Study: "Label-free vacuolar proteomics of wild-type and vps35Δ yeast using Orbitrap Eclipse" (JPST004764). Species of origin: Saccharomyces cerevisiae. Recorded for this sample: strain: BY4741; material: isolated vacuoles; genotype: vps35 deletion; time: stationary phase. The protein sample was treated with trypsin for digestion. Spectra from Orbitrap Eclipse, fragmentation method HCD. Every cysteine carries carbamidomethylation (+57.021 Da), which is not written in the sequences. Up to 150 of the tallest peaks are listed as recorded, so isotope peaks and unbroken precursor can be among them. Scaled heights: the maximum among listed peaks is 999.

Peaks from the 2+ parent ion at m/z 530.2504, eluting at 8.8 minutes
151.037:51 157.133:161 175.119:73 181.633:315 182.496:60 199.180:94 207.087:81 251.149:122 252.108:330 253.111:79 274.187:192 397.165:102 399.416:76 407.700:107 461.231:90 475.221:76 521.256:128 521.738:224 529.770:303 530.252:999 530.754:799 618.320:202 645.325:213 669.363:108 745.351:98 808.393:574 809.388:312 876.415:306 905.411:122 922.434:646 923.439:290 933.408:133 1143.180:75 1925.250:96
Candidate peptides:
1. HNYGLEGNR, probability 0.99
Formula: C44H66N16O15
Precursor mass error: -2.9 ppm
Cleavages seen: 5 of 8
Source protein: DNA primase large subunit (PRI2, P20457)
Location: 401-409
Species: Saccharomyces cerevisiae
What each peak is:
  530.25 p^2
  530.75 p^2+i
  922.43 y8
  808.39 y7
  252.11 b2
  923.44 y8+i
  521.74 p-17^2
  645.33 y6
  905.41 y8-17
  397.17 b3-18
  253.11 b2+i
  475.22 y4
  175.12 y1